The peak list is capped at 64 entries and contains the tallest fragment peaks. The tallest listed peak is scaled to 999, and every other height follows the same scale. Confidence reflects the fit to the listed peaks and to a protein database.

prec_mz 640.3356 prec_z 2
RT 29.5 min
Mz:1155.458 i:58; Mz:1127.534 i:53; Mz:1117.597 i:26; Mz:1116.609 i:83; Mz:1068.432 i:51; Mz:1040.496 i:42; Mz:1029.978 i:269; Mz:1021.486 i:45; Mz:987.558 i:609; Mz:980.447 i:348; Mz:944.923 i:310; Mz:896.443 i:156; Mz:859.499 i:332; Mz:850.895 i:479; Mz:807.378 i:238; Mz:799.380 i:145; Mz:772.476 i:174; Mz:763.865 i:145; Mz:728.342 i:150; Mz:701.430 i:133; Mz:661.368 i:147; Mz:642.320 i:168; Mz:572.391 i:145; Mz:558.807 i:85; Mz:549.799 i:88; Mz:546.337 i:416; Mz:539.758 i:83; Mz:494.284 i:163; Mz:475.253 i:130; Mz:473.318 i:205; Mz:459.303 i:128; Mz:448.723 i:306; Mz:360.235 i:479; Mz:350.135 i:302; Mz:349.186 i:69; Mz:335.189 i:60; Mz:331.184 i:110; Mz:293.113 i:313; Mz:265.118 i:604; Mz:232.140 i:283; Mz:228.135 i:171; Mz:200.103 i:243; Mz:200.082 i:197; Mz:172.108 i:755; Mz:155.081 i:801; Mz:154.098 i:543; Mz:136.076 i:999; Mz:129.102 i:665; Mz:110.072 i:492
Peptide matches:
  YEGASAEVGKLR (0.99)
Modifications: none
Formula: C55H90N16O19
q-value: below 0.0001
Source protein: Uveal autoantigen with coiled-coil domains and ankyrin repeats (Uaca, Q8CGB3)
Location: 558-569
Organism: Mus musculus
Labelled peaks:
473.318  y4
572.391  y5
701.430  y6
772.476  y7
859.499  y8
987.558  y10
494.284  y10^2
1116.609  y11
558.807  y11^2
293.113  b2
350.135  b3
549.799  y11-18^2
265.118  a2
136.076  immonium Y

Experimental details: The sample is from Mus musculus. The study asks how the Xist-binding protein SPEN mediates gene silencing during X-chromosome loss of activity in mouse embryos and embryonic stem cells. Proteomics after GFP-trap pull-down from nuclear extracts was used to identify protein partners of SPEN's SPOC domain. Sample conditions: material: nuclear extract; extract: GFP-trap immunoprecipitate. The peptides result from digestion with trypsin. Instrument used: Q Exactive HF-X. Fragmentation used: HCD.